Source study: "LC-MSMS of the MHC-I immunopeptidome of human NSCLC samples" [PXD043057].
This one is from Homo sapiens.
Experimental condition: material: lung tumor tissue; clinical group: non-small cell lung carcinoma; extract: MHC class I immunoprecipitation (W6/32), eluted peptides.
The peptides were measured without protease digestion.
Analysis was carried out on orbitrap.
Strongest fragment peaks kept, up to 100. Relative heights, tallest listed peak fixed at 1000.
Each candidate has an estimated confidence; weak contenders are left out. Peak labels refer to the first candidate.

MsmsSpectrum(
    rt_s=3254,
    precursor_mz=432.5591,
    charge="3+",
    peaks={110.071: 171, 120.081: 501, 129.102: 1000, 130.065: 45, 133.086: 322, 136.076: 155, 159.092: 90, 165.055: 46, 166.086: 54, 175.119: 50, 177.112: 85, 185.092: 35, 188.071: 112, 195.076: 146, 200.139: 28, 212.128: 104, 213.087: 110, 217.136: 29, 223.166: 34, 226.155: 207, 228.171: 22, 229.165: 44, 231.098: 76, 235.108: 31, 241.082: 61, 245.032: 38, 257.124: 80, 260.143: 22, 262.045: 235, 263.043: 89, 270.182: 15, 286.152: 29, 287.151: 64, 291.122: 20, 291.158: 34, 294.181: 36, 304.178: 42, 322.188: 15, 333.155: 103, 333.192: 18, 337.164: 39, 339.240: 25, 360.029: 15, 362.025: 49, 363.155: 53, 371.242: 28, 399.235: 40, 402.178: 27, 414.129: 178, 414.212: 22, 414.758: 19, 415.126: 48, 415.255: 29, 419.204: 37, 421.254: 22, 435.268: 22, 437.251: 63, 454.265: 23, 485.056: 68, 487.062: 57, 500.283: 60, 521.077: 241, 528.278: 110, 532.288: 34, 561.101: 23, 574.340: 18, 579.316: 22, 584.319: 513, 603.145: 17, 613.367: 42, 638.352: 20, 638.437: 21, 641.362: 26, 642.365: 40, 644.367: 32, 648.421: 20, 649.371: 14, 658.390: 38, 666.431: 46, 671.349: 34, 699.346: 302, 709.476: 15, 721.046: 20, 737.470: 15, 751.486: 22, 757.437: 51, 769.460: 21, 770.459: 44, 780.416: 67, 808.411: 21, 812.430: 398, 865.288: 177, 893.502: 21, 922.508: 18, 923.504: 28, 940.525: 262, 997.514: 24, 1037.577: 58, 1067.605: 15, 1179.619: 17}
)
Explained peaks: 437.251 y3 +RVY | 584.319 y4 +F | 699.346 y5 +D | 812.430 y6 +I | 940.525 y7 +K | 1037.577 y8 +P | 922.508 y7-H2O | 923.504 y7-NH3 | 241.082 b2-H2O | 579.316 b5-H2O | 997.514 b8-H2O | 231.098 a2 | 339.240 internal-PKI | 419.204 internal-DFR | 454.265 internal-PKID | 532.288 internal-IDFR | 757.437 internal-PKIDFR | 120.081 imm F | 136.076 imm Y
Matches:
#1 EEPKIDFRVY - 99%
Monoisotopic mass: 1294.6558 Da
Intensity explained: 32%
Bonds covered: 6 of 9
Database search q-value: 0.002
From protein: Zinc finger transcription factor Trps1 (TRPS1, Q9UHF7)
Species: Homo sapiens
Likely interfering peptide: REIELKVMKF/3 at m/z 431.58, with 166.086 y1 | 286.152 b2 | 294.181 y2 | 399.235 b3 | 528.278 b4 | 641.362 b5 | 769.460 b6